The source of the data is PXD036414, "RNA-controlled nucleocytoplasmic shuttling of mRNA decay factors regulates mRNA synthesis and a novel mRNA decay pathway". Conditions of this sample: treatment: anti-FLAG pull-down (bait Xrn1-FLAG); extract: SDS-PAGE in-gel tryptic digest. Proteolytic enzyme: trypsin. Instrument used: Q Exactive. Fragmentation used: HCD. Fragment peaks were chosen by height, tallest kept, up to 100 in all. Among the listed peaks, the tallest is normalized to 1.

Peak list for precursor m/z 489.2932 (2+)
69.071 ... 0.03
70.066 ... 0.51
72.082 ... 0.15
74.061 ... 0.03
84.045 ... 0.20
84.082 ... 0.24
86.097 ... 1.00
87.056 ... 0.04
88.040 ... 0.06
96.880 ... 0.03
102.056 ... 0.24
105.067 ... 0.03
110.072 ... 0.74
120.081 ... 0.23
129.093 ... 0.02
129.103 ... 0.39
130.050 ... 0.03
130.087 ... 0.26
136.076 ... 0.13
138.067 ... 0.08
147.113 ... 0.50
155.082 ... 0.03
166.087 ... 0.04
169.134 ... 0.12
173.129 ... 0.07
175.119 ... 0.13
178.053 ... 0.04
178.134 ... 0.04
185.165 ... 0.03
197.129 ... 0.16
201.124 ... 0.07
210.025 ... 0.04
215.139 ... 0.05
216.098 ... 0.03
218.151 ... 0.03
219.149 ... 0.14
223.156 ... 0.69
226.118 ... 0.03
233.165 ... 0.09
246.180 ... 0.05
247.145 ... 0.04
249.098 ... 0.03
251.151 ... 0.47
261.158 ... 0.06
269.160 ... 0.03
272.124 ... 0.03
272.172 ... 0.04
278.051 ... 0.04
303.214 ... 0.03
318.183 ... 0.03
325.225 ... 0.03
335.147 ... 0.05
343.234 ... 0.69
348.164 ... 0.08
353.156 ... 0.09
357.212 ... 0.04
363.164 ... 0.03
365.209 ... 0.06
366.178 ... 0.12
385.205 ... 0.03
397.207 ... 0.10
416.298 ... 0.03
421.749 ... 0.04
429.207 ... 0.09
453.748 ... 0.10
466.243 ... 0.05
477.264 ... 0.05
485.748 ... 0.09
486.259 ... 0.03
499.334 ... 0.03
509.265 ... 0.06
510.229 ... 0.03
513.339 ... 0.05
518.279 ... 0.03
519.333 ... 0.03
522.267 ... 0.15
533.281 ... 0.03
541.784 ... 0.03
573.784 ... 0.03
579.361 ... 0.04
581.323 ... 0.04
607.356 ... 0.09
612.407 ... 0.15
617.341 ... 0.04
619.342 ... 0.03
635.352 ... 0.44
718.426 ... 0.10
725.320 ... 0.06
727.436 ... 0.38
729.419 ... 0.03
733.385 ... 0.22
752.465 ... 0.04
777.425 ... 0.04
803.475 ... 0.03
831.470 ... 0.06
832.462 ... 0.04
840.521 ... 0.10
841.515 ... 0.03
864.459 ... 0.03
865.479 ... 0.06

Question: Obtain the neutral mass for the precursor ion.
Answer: The expression (m/z − 1.00728) × 2 evaluates to 976.572 Da.

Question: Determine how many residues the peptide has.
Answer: Residues: 9.

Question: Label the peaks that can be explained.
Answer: 147.11 [y1 +K] | 246.18 [y2 +V] | 343.23 [y3 +P] | 513.34 [y5 +GI] | 612.41 [y6 +V] | 727.44 [y7 +N(+0.98)] | 840.52 [y8 +I] | 251.15 [b2 +HI] | 366.18 [b3 +N(+0.98)] | 522.27 [b5 +VG] | 635.35 [b6 +I] | 318.18 [b6²⁺] | 831.47 [b8 +PV] | 129.10 [y1-H2O] | 130.09 [y1-NH3] | 325.23 [y3-H2O] | 348.16 [b3-H2O] | 617.34 [b6-H2O] | 223.16 [a2] | 607.36 [a6] | 803.48 [a8] | 169.13 [internal-PV-CO] | 197.13 [internal-PV] | 272.12 [internal-N(+0.98)VG] | 385.21 [internal-IN(+0.98)VG] | 70.07 [imm P] | 72.08 [imm V] | 84.08 [imm K-NH3] | 86.10 [imm L/I] | 110.07 [imm H]

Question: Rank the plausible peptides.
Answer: HIN(+0.98)VGIPVK (prob. 99%)